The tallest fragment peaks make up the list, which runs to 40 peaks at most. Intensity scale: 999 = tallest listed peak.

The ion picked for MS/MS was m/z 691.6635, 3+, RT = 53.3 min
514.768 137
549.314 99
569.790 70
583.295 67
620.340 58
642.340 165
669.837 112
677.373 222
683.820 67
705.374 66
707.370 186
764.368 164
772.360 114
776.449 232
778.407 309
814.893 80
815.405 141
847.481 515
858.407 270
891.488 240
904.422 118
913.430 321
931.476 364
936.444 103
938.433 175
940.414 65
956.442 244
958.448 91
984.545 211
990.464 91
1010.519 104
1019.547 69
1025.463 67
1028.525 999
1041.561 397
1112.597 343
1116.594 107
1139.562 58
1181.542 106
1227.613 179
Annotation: 549.314 is y4, 677.373 is y5 +Q, 776.449 is y6 +V, 847.481 is y7 +A, 984.545 is y8 +H, 1041.561 is y9 +G, 1112.597 is y10 +A, 1227.613 is y11 +D, 764.368 is y14^2 +GDQ, 814.893 is y15^2 +T, 858.407 is y16^2 +S, 669.837 is y12-NH3^2, 913.430 is y17-H2O^2
Leading candidate: TQQSTGDQDAGHAVQFVQR [confident, 99%]
Molecular formula: C85H133N29O32 | Theoretical neutral mass: 2071.9671 Da | Cleavages seen: 11 of 18 | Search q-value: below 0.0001 | Organism: Toxoplasma gondii

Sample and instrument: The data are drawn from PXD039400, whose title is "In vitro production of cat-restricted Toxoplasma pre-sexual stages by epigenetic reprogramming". The study's record names Homo sapiens and Toxoplasma gondii RH. Sample conditions: strain: RH AP2XII-1 mAID / AP2XI-2 mAID; material: infected human foreskin fibroblast cells; genotype: AP2XII-1 and AP2XI-2 conditional double knockdown (auxin-inducible degron); treatment: indole-3-acetic acid (AP2 depletion); time: 48 h; medium: DMEM with 10% fetal bovine serum. Proteolytic enzyme: trypsin. Instrument of acquisition: Q Exactive HF.